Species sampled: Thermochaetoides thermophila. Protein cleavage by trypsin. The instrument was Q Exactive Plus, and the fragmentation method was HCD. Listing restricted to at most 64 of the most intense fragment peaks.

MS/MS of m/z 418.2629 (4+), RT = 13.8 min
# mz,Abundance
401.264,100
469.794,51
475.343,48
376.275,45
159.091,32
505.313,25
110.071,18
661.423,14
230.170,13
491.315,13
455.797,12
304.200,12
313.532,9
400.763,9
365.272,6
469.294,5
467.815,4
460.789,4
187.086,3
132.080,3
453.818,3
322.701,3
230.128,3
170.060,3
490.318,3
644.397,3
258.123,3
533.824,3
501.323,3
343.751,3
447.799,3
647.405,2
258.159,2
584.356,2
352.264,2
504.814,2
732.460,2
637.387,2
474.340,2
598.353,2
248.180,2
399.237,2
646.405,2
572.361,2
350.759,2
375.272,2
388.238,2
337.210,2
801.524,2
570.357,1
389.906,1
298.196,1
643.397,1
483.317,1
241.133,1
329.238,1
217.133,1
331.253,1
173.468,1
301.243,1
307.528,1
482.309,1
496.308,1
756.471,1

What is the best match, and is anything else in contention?
(+229.16)-VK(+229.16)DHAWVK(+229.16)
Chance of being right: 0.99

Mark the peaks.
- 376.28: y1
- 475.34: y2
- 661.42: y3
- 732.46: y4
- 329.24: b1
- 343.75: b2^2
- 801.52: b3
- 401.26: b3^2
- 469.79: b4^2
- 313.53: b4^3
- 505.31: b5^2
- 337.21: b5^3
- 598.35: b6^2
- 399.24: b6^3
- 644.40: y3-NH3
- 322.70: y3-NH3^2
- 460.79: b4-H2O^2
- 496.31: b5-H2O^2
- 301.24: a1
- 230.13: internal AW-CO
- 258.12: internal AW
- 110.07: imm. H
- 159.09: imm. W
- 230.17: cleaved tag

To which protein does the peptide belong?
Mannose-1-phosphate guanyltransferase (CTHT_0042260, G0SAH0, Chaetomium thermophilum), residues 301 to 308.

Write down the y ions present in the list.
y1, y2, y3 and y4.